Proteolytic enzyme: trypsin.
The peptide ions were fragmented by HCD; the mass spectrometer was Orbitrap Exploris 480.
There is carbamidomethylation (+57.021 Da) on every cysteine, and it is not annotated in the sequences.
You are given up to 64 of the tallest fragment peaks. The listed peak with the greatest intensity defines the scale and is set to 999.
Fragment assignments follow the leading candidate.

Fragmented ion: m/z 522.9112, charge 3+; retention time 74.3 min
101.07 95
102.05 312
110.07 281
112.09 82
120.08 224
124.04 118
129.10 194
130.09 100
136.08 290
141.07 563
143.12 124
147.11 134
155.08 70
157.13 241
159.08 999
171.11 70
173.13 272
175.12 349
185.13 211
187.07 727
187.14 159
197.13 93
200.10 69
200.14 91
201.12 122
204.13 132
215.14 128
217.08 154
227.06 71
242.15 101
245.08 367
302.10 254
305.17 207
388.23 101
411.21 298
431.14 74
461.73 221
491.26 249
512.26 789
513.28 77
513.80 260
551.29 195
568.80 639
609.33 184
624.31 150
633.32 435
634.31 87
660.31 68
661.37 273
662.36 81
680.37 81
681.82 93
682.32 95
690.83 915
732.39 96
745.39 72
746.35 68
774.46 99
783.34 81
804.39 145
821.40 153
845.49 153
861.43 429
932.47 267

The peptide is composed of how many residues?
Its length is 13 residues.

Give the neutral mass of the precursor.
A neutral mass of 1565.712 Da follows from (m/z − 1.00728) × 3.

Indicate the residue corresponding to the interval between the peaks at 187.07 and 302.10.
The step is 115.03; aspartate (D) has residue mass 115.03 and matches it.

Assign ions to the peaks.
y1: 175.12
y4: 609.33
y4++: 305.17
y6: 821.40
y6++: 411.21
y7++: 461.73
y8++: 512.26
y9++: 568.80
y10++: 633.32
y11++: 690.83
b2: 187.07
b3: 302.10
b4: 431.14
y6-NH3: 804.39
y10-H2O++: 624.31
y11-NH3++: 682.32
y12-H2O++: 746.35
a2: 159.08
LT-CO internal: 187.14
LT-H2O internal: 197.13
LT internal: 215.14
ED-CO internal: 217.08
ED-H2O internal: 227.06
ED internal: 245.08
Imm-E: 102.05
Imm-R-NH3: 112.09
Imm-F: 120.08

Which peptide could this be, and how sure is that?
GEDELTTPDFMRR
Match probability: 0.99